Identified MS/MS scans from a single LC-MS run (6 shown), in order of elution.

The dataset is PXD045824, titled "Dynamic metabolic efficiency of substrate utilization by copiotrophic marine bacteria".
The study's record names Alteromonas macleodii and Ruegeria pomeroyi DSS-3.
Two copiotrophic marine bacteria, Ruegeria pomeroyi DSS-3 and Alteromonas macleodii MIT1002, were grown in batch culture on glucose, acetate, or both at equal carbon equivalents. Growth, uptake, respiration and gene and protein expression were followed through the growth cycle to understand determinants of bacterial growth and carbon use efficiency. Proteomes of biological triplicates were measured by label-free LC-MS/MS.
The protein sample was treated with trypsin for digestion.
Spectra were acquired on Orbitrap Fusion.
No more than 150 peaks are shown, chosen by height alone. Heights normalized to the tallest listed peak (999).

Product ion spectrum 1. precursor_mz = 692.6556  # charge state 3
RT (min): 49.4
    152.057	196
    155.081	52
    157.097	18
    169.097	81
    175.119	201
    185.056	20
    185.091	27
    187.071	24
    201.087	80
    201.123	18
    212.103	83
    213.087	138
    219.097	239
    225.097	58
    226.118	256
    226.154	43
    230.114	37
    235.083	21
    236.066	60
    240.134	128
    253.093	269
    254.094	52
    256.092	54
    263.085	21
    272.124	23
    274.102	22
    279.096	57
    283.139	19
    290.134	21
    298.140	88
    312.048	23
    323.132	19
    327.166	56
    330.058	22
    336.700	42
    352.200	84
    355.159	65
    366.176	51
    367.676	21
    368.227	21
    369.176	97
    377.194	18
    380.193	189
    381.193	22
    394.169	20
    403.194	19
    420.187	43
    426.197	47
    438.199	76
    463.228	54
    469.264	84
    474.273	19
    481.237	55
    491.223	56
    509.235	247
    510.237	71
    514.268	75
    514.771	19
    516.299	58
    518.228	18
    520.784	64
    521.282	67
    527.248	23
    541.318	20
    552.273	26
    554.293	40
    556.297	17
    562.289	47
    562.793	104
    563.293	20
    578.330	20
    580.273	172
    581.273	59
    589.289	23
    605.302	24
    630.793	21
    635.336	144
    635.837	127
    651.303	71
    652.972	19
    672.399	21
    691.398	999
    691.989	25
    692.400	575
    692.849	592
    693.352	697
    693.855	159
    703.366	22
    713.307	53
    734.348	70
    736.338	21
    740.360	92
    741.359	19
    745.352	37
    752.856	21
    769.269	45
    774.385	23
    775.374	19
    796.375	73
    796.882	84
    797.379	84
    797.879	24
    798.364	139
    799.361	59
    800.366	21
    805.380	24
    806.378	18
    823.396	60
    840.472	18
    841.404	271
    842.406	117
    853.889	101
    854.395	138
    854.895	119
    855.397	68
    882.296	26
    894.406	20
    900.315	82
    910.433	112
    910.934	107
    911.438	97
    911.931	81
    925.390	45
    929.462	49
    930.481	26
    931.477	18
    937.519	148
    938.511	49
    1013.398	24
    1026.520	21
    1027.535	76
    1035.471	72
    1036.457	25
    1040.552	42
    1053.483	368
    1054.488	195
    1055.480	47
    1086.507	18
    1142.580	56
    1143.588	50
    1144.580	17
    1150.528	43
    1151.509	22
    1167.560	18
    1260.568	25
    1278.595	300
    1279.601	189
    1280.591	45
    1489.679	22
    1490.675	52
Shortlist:
#1 KPAAGEGETPDPQPGGPAEAAE (confidence 0.99)
Intensity explained: 31%; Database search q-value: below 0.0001; Order not shown by the fragments: K1-P2, G5-E6, G7-E8, P10-D11, P14-G16, P17-E19, A21-E22
Fragment annotation:
201.087 → y2-H2O
212.103 → internal PGG
219.097 → y2
226.118 → internal GPA
226.154 → b2
240.134 → internal PAA
272.124 → y3-H2O
283.139 → internal QPG
290.134 → y3
298.140 → internal PAE
355.159 → internal GPAE
368.227 → b4
369.176 → internal PAEA
380.193 → internal PQPG
381.193 → internal PQPG+i
426.197 → internal PAAGE
438.199 → internal PDPQ
509.235 → internal PGGPAE
510.237 → internal PGGPAE+i
527.248 → b11^2
554.293 → b6
630.793 → b13-H2O^2
736.338 → b16-H2O^2
740.360 → b8
741.359 → b8+i
745.352 → b16^2
798.364 → y9
799.361 → y9+i
800.366 → y9+2i
823.396 → b9-H2O
841.404 → b9
842.406 → b9+i
1035.471 → b11-H2O
1036.457 → b11-NH3
1053.483 → b11
1054.488 → b11+i
1150.528 → b12
1260.568 → b13-H2O
1278.595 → b13
1279.601 → b13+i
1489.679 → b16
Apparently also in the isolation window: EGDHSGADMLQPGLETHRK [z=3] - b2 187.071, y4 541.318, b8 769.269, y7 840.472, b9 900.315, y8 937.519, b10 1013.398

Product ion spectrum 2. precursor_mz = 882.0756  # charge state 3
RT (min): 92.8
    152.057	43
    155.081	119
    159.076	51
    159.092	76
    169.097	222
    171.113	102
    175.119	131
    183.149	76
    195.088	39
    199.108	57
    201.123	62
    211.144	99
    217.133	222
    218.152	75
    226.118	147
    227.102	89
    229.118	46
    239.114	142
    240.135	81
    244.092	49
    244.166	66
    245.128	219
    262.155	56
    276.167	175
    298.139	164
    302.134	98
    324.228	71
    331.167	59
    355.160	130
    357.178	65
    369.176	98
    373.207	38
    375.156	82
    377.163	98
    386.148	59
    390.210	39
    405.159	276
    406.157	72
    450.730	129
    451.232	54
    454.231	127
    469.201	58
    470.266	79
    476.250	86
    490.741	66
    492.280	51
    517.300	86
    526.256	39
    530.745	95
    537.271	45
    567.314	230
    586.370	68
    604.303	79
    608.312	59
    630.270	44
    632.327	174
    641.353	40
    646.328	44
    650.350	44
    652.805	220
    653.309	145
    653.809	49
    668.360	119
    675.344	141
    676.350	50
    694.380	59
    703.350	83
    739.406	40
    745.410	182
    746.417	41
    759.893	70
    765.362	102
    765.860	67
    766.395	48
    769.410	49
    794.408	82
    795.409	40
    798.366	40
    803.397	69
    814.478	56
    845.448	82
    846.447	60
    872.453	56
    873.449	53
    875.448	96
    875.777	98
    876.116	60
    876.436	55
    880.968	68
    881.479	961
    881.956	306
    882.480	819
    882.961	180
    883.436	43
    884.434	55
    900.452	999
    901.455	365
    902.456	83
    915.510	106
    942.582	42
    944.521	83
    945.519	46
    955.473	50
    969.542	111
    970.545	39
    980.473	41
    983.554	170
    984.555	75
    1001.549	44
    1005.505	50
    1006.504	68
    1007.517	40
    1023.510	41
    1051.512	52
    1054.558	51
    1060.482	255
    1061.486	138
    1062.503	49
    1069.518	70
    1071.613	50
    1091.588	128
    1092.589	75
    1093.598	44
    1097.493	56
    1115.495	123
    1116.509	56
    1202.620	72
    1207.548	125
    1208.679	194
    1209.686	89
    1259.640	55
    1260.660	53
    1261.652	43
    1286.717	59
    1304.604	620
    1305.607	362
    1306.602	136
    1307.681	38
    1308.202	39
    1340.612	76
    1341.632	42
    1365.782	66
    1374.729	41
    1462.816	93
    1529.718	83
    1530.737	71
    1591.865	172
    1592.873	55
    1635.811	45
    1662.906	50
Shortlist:
#1 AGDPLLTTDAC(cam)PGAPFC(cam)PQAQAETR (confidence 0.99)
Intensity explained: 39%; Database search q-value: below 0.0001; Order not shown by the fragments: A1-D3, P4-L5, P12-A14, A22-E23
Fragment annotation:
175.119 → y1
226.118 → internal PGA
244.092 → b3
276.167 → y2
302.134 → internal AET
324.228 → internal PLL
386.148 → internal C(cam)PQ
405.159 → internal PFC(cam)
450.730 → y8^2
451.232 → y8^2+i
454.231 → b5
476.250 → y4
530.745 → y9^2
567.314 → b6
604.303 → y5
630.270 → internal PFC(cam)PQ
641.353 → internal PLLTTD
650.350 → b7-H2O
652.805 → y11^2
653.309 → y11^2+i
653.809 → y11^2+2i
668.360 → b7
675.344 → y6
676.350 → y6+i
765.362 → y14^2
765.860 → y14^2+i
769.410 → b8
803.397 → y7
884.434 → b9
900.452 → y8
901.455 → y8+i
902.456 → y8+2i
955.473 → b10
1060.482 → y9
1061.486 → y9+i
1097.493 → b11-H2O
1115.495 → b11
1207.548 → y10
1304.604 → y11
1305.607 → y11+i
1306.602 → y11+2i
1340.612 → b14
1529.718 → y14
Apparently also in the isolation window: HTVAQANATLDENGKFVNELVNTR [z=3] - b2 239.114, y3 390.210, b6 608.312, y7 845.448, y8 944.521, y9 1091.588

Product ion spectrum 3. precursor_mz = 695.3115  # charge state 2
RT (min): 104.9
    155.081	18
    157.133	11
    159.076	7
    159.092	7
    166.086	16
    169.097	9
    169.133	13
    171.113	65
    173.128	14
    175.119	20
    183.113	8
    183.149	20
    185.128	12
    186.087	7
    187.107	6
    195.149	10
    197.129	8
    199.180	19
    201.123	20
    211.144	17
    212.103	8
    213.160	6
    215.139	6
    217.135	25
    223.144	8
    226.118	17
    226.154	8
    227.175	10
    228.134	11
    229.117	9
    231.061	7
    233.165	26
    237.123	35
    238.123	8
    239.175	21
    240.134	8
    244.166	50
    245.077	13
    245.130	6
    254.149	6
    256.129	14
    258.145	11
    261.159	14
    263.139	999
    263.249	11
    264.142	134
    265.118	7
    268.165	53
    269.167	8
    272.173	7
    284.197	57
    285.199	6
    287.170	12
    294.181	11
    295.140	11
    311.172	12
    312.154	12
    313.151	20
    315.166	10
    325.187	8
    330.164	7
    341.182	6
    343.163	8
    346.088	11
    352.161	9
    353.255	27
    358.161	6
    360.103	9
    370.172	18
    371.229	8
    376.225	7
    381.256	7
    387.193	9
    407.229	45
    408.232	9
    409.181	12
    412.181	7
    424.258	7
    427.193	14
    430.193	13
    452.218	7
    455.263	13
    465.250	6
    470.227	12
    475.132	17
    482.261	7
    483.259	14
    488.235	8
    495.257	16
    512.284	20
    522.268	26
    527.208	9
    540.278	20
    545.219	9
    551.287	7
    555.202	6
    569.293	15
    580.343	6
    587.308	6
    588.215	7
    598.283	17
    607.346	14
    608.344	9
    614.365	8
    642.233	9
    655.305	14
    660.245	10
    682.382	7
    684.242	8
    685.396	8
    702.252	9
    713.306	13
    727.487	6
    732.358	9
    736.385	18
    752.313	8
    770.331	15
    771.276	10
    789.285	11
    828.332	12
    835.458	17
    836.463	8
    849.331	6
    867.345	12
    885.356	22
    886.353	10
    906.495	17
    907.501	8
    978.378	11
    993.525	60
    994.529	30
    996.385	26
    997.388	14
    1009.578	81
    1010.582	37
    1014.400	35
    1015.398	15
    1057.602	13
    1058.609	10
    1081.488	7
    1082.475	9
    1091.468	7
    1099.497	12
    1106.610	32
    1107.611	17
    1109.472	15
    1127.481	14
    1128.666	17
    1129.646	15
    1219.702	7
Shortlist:
#1 GPASGGIDDDEIPF (confidence 0.99)
Intensity explained: 55%; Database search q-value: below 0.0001; Order not shown by the fragments: G1-P2
Fragment annotation:
155.081 → b2
159.076 → internal AS
166.086 → y1
169.097 → internal PA
171.113 → internal GI
183.149 → internal IP-CO
201.123 → internal ID-CO
211.144 → internal IP
226.118 → b3
228.134 → internal GGI
229.117 → internal ID
231.061 → internal DD
245.077 → internal DE
245.130 → y2-H2O
256.129 → internal PAS
263.139 → y2
264.142 → y2+i
295.140 → b4-H2O
313.151 → b4
315.166 → internal SGGI
343.163 → internal GGID
346.088 → internal DDD
352.161 → b5-H2O
358.161 → internal DEI
360.103 → internal DDE
370.172 → b5
376.225 → y3
409.181 → b6-H2O
427.193 → b6
475.132 → internal DDDE
483.259 → internal PASGGI
512.284 → a7
522.268 → b7-H2O
540.278 → b7
655.305 → b8
770.331 → b9
867.345 → b10-H2O
885.356 → b10
886.353 → b10+i
996.385 → b11-H2O
997.388 → b11-H2O+i
1014.400 → b11
1015.398 → b11+i
1099.497 → a12
1109.472 → b12-H2O
1127.481 → b12

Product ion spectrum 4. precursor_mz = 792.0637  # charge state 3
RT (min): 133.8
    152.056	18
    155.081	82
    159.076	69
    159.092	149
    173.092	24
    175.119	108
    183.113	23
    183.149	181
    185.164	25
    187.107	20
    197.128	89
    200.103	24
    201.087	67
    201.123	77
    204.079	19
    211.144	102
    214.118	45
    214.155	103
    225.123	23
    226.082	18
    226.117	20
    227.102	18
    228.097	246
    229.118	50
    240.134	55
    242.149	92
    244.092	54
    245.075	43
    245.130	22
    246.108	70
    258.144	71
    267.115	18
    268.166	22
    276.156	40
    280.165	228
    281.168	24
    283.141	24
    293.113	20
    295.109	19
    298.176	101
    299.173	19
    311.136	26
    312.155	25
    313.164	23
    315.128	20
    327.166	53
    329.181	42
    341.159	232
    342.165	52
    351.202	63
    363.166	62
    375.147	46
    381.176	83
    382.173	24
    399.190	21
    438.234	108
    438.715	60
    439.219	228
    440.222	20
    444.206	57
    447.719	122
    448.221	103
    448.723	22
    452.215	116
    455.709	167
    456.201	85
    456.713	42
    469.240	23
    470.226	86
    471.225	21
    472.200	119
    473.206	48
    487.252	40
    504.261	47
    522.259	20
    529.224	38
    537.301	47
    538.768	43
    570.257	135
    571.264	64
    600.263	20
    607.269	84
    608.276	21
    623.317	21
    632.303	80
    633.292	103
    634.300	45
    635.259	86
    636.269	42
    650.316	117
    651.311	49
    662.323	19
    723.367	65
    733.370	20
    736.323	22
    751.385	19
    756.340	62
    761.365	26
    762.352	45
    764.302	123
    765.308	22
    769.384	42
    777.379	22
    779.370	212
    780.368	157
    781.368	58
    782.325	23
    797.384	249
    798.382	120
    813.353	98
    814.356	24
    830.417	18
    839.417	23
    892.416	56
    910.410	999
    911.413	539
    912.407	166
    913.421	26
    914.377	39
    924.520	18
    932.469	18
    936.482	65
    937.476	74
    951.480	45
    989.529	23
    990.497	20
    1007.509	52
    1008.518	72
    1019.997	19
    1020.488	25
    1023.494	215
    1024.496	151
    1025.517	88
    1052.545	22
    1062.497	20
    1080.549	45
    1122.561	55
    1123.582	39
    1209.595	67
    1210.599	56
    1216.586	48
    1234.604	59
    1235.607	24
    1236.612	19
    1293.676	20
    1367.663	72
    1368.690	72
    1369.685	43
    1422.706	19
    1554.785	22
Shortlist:
#1 QLSSAYFPISASVIPGWMYEK (confidence 0.99)
Intensity explained: 67%; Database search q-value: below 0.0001; Order not shown by the fragments: Q1-L2, S4-A5, P8-I9, S10-A11, E20-K21
Fragment annotation:
155.081 → internal PG
159.076 → internal SA
159.092 → immonium W
183.113 → internal LS-H2O
183.149 → internal PI-CO
187.107 → internal SV
201.123 → internal LS
211.144 → internal PI
214.155 → a2
225.123 → b2-NH3
228.097 → internal SSA-H2O
242.149 → b2
245.130 → internal FP
246.108 → internal SSA
258.144 → y2-H2O
267.115 → internal MY-CO
268.166 → internal IPG
276.156 → y2
280.165 → internal PIS-H2O
281.168 → internal PIS-H2O+i
283.141 → internal YF-CO
293.113 → internal YE
295.109 → internal MY
298.176 → internal PIS
311.136 → internal YF
312.155 → b3-NH3
329.181 → b3
341.159 → internal PGW
342.165 → internal PGW+i
375.147 → internal GWM
382.173 → internal AYF
399.190 → b4-NH3
439.219 → y3
440.222 → y3+i
455.709 → y7^2
469.240 → b5-H2O
470.226 → b5-NH3
471.225 → b5-NH3+i
472.200 → internal PGWM
473.206 → internal PGWM+i
487.252 → b5
570.257 → y4
571.264 → y4+i
632.303 → b6-H2O
633.292 → b6-NH3
634.300 → b6-NH3+i
635.259 → internal PGWMY
650.316 → b6
756.340 → y5
764.302 → internal PGWMYE
765.308 → internal PGWMYE+i
769.384 → a7
779.370 → b7-H2O
780.368 → b7-H2O+i
781.368 → b7-H2O+2i
797.384 → b7
798.382 → b7+i
813.353 → y6
814.356 → y6+i
910.410 → y7
911.413 → y7+i
990.497 → b9-NH3
1007.509 → b9
1023.494 → y8
1024.496 → y8+i
1122.561 → y9
1209.595 → y10
1210.599 → y10+i
1234.604 → b12-H2O
1235.607 → b12-H2O+i
1236.612 → b12-H2O+2i
1367.663 → y12

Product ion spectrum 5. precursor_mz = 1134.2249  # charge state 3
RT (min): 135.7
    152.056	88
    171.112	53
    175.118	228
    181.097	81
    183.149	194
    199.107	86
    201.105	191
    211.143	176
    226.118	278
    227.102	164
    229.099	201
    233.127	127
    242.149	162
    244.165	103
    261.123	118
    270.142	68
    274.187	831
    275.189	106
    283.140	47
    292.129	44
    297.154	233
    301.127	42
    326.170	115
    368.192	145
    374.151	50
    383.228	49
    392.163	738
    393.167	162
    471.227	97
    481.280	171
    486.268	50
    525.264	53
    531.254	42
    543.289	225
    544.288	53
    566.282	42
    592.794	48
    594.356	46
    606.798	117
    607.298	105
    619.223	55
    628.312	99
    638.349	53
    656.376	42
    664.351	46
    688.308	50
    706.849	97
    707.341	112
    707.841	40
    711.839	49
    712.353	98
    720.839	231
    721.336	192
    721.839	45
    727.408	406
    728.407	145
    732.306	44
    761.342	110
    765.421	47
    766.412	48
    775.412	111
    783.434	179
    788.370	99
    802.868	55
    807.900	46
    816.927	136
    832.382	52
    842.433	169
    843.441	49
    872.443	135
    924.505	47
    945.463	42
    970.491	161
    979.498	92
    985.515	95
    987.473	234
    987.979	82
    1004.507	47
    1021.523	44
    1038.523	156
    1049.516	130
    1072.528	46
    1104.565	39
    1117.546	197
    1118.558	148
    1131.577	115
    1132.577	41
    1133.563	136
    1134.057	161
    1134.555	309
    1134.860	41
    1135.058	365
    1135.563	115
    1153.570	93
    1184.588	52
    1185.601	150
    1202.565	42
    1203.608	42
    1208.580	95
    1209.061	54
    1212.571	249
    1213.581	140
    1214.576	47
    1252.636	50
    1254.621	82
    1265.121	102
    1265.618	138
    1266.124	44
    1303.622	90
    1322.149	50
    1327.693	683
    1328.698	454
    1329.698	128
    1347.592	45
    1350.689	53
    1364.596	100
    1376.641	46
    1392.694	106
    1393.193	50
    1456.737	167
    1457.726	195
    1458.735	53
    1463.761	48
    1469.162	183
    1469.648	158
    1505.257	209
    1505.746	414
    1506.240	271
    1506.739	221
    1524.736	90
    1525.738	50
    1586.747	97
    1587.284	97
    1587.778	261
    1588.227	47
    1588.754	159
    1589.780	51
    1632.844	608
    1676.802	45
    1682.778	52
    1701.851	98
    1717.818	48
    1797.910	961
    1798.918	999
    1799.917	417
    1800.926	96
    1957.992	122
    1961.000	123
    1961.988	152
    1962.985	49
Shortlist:
#1 MPYPQAAILGC(cam)THYPLMEPIFQDALGPDVR (confidence 0.99)
Intensity explained: 62%; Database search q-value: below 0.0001; Order not shown by the fragments: M1-P2, P4-Q5, A7-I8, G10-C11, P15-L16, P19-I20, P27-D28
Fragment annotation:
171.112 → internal LG
175.118 → y1
183.149 → internal PL-CO
199.107 → internal EP-CO
201.105 → a2
211.143 → internal PL
226.118 → internal PQ
227.102 → internal EP
229.099 → b2
233.127 → internal PY-CO
242.149 → internal ALG
261.123 → internal PY
274.187 → y2
275.189 → y2+i
297.154 → internal PQA
301.127 → internal HY
368.192 → internal PQAA
374.151 → b3-H2O
392.163 → b3
393.167 → b3+i
471.227 → internal PLME
486.268 → y4
543.289 → y5
544.288 → y5+i
594.356 → internal PQAAIL
656.376 → y6
664.351 → y12^2
688.308 → b6
711.839 → b13-H2O^2
720.839 → b13^2
721.336 → b13^2+i
721.839 → b13^2+2i
727.408 → y7
728.407 → y7+i
842.433 → y8
843.441 → y8+i
872.443 → b8
970.491 → y9
985.515 → b9
1049.516 → y18^2
1117.546 → y10
1118.558 → y10+i
1202.565 → b11
1208.580 → y21^2
1265.121 → y22^2
1265.618 → y22^2+i
1266.124 → y22^2+2i
1303.622 → b12
1327.693 → y12
1328.698 → y12+i
1329.698 → y12+2i
1392.694 → y25^2
1393.193 → y25^2+i
1456.737 → y13
1505.257 → y27^2
1505.746 → y27^2+i
1506.240 → y27^2+2i
1506.739 → y27^2+3i
1587.778 → y14
1682.778 → b15-H2O
1797.910 → y16
1798.918 → y16+i
1799.917 → y16+2i
1800.926 → y16+3i
1961.000 → y17
1961.988 → y17+i
1962.985 → y17+2i

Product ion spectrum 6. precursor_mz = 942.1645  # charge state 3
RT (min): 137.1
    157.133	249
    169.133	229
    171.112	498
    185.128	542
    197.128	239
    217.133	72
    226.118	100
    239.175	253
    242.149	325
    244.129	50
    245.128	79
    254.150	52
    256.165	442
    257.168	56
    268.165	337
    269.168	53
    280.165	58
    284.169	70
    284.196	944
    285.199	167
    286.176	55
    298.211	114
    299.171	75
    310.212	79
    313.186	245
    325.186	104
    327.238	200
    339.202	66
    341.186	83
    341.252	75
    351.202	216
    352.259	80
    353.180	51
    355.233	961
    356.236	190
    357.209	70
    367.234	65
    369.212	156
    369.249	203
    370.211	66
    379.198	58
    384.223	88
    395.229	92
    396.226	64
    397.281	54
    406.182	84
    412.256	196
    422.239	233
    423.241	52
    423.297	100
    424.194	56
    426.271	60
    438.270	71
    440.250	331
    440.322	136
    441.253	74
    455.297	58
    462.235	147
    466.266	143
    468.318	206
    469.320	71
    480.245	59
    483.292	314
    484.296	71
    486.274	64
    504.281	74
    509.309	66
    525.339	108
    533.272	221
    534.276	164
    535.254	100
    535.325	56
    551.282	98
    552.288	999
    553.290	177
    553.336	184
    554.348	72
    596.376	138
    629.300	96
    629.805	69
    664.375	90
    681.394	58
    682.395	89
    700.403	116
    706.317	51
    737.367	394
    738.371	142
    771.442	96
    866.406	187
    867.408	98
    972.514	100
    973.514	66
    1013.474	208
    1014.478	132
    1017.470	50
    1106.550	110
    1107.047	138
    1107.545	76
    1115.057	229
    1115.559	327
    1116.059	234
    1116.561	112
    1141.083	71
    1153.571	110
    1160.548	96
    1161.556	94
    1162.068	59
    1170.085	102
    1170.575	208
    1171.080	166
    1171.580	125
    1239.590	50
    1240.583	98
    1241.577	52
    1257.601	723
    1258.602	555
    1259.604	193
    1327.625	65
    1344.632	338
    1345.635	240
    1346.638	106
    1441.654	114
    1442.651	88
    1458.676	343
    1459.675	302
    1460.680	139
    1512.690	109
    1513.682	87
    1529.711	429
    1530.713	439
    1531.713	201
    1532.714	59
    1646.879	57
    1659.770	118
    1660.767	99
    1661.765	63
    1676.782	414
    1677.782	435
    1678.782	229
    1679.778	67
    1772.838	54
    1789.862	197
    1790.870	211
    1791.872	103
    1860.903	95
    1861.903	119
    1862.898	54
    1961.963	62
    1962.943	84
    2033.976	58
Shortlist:
#1 VAIALQPVATALFANSPFFEGQPNGHK (confidence 0.99)
Intensity explained: 78%; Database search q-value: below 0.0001; Order not shown by the fragments: V1-A2, P7-A9, G21-Q22, P23-G25, H26-K27
Fragment annotation:
157.133 → internal AI-CO
169.133 → internal PV-CO
171.112 → b2
185.128 → internal AI
197.128 → internal PV
217.133 → internal PF-CO
226.118 → internal QP
242.149 → internal LQ
244.129 → internal ATA
245.128 → internal PF
256.165 → internal AIA
257.168 → internal AIA+i
268.165 → internal PVA
269.168 → internal PVA+i
284.169 → y2
284.196 → b3
285.199 → b3+i
286.176 → internal TAL
298.211 → internal IAL
313.186 → internal ALQ
325.186 → internal QPV
327.238 → a4
339.202 → internal LQP
355.233 → b4
356.236 → b4+i
369.212 → internal PVAT
369.249 → internal AIAL
396.226 → internal QPVA
406.182 → internal PNGH
426.271 → internal IALQ
438.270 → internal LQPV
440.250 → internal PVATA
440.322 → a5
441.253 → internal PVATA+i
468.318 → b5
469.320 → b5+i
552.288 → y5
553.290 → y5+i
553.336 → internal PVATAL
596.376 → b6
629.300 → y11^2
629.805 → y11^2+i
706.317 → internal PFFEGQ
737.367 → y7
738.371 → y7+i
866.406 → y8
867.408 → y8+i
1013.474 → y9
1014.478 → y9+i
1106.550 → y21-NH3^2
1107.047 → y21-NH3^2+i
1107.545 → y21-NH3^2+2i
1115.057 → y21^2
1115.559 → y21^2+i
1116.059 → y21^2+2i
1116.561 → y21^2+3i
1160.548 → y10
1161.556 → y10+i
1170.085 → y22-H2O^2
1170.575 → y22-NH3^2
1171.080 → y22-NH3^2+i
1171.580 → y22-NH3^2+2i
1239.590 → y11-H2O
1240.583 → y11-NH3
1241.577 → y11-NH3+i
1257.601 → y11
1258.602 → y11+i
1259.604 → y11+2i
1344.632 → y12
1345.635 → y12+i
1346.638 → y12+2i
1441.654 → y13-NH3
1442.651 → y13-NH3+i
1458.676 → y13
1459.675 → y13+i
1460.680 → y13+2i
1512.690 → y14-NH3
1513.682 → y14-NH3+i
1529.711 → y14
1530.713 → y14+i
1531.713 → y14+2i
1532.714 → y14+3i
1676.782 → y15
1677.782 → y15+i
1678.782 → y15+2i
1679.778 → y15+3i
1772.838 → y16-NH3
1789.862 → y16
1790.870 → y16+i
1791.872 → y16+2i
1860.903 → y17
1861.903 → y17+i
1862.898 → y17+2i
1961.963 → y18